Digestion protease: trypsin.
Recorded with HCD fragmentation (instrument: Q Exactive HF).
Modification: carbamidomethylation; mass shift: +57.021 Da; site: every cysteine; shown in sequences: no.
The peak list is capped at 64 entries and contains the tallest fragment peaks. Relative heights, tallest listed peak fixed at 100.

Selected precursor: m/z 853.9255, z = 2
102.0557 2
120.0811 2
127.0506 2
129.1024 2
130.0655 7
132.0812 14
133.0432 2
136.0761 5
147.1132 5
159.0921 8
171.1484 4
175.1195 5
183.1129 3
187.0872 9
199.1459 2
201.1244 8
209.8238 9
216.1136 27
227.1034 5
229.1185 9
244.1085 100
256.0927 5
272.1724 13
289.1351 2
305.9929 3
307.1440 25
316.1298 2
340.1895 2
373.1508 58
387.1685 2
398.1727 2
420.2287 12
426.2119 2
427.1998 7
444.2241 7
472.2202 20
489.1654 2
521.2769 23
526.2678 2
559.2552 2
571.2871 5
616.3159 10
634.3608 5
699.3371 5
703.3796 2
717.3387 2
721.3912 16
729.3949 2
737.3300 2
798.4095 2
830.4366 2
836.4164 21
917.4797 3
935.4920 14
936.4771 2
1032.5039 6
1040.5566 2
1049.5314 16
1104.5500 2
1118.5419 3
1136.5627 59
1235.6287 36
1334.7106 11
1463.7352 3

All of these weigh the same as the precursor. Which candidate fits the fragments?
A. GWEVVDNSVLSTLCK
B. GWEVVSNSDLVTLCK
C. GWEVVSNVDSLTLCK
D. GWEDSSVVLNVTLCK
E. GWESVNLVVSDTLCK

Choose C, GWEVVSNVDSLTLCK.

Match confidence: 0.99
Marked peaks: y1 at 147.1132, y2 at 307.1440, y3 at 420.2287, y4 at 521.2769, y5 at 634.3608, y6 at 721.3912, y7 at 836.4164, y8 at 935.4920, y9 at 1049.5314, y10 at 1136.5627, y11 at 1235.6287, y12 at 1334.7106, y13 at 1463.7352, b2 at 244.1085, b3 at 373.1508, b4 at 472.2202, b5 at 571.2871, y1-H2O at 129.1024, y2-H2O at 289.1351, y6-H2O at 703.3796, y8-H2O at 917.4797, y9-NH3 at 1032.5039, a2 at 216.1136, a4 at 444.2241, int(VV-CO) at 171.1484, int(SL-H2O) at 183.1129, int(VV) at 199.1459, int(SL) at 201.1244, int(EV) at 229.1185, int(WE) at 316.1298, immonium E at 102.0557, immonium C(cam) at 133.0432, immonium W at 159.0921